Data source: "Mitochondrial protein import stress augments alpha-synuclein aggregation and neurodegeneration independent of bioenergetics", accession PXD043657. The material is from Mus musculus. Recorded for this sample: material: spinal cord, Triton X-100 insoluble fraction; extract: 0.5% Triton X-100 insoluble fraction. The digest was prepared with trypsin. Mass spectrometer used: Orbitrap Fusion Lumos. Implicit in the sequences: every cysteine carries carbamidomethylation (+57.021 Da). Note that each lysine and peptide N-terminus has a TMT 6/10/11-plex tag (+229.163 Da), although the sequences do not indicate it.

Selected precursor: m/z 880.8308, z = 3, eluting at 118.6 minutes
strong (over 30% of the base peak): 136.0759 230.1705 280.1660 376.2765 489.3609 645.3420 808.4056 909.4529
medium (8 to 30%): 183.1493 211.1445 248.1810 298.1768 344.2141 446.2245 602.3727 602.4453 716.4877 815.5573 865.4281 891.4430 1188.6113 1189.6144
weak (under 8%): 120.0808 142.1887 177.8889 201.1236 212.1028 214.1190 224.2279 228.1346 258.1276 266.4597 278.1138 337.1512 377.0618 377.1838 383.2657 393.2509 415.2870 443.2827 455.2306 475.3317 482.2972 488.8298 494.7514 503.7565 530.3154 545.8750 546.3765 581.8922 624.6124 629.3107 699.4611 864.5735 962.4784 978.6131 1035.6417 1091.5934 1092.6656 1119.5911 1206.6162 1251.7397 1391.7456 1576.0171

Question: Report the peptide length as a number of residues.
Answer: 21 amino acid residues.

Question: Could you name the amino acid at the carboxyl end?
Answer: K, lysine.

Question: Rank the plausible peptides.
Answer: NVSDYTPLSLAASGGYVNIIK (99%)

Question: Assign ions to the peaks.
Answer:
- 136.0759: imm Y
- 183.1493: int(PL-CO)
- 201.1236: int(LS)
- 211.1445: int(PL)
- 214.1190: int(VN)
- 228.1346: int(NI)
- 230.1705: whole tag
- 278.1138: int(GGY)
- 280.1660: int(PLS-H2O)
- 298.1768: int(PLS)
- 344.2141: b1
- 376.2765: y1
- 377.1838: int(YVN)
- 415.2870: a2
- 443.2827: b2
- 482.2972: int(PLSLA)
- 489.3609: y2
- 530.3154: b3
- 602.4453: y3
- 645.3420: b4
- 699.4611: y4-NH3
- 716.4877: y4
- 808.4056: b5
- 815.5573: y5
- 891.4430: b6-H2O
- 909.4529: b6
- 978.6131: y6
- 1035.6417: y7
- 1091.5934: a8
- 1092.6656: y8
- 1119.5911: b8
- 1188.6113: b9-H2O
- 1189.6144: b9-H2O M+1
- 1206.6162: b9

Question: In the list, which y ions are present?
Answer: y1, y2, y3, y4, y5, y6, y7 and y8.

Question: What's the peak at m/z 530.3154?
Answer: For m/z 530.3154, the assignment is b3: the first 3 residues (NVS), charge 1+.

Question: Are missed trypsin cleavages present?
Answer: Zero.

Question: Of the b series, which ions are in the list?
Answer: b1, b2, b3, b4, b5, b6, b8 and b9.